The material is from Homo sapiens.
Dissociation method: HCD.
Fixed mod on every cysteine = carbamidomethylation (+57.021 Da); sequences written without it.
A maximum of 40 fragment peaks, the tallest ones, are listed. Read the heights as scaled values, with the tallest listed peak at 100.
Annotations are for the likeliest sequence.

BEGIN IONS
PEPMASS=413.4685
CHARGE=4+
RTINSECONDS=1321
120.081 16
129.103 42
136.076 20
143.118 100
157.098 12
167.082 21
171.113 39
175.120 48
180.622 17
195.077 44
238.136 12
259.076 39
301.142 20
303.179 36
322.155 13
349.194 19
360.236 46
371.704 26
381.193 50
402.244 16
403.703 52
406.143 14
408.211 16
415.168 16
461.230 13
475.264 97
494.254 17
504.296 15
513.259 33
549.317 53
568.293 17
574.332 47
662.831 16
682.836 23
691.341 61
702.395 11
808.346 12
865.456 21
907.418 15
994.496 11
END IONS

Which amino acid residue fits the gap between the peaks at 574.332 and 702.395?
Gap 128.063: glutamine (Q), residue mass 128.059.

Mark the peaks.
y1 at 175.12 | y3 at 360.24 | y3^2+ at 180.62 | y4 at 475.26 | y4^2+ at 238.14 | y5 at 574.33 | y6 at 702.40 | y7 at 865.46 | y8 at 994.50 | y11^2+ at 662.83 | y12^2+ at 691.34 | y12^3+ at 461.23 | y13^3+ at 494.25 | b2 at 171.11 | a2 at 143.12 | int(VG-CO) at 129.10 | int(VG) at 157.10 | immonium Y at 136.08

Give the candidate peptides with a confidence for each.
AVVGSDKEYQVN(deam)GKR
P(correct): 0.99

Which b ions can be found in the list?
b2.

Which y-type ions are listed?
y1, y3, y4, y5, y6, y7, y8, y11, y12 and y13.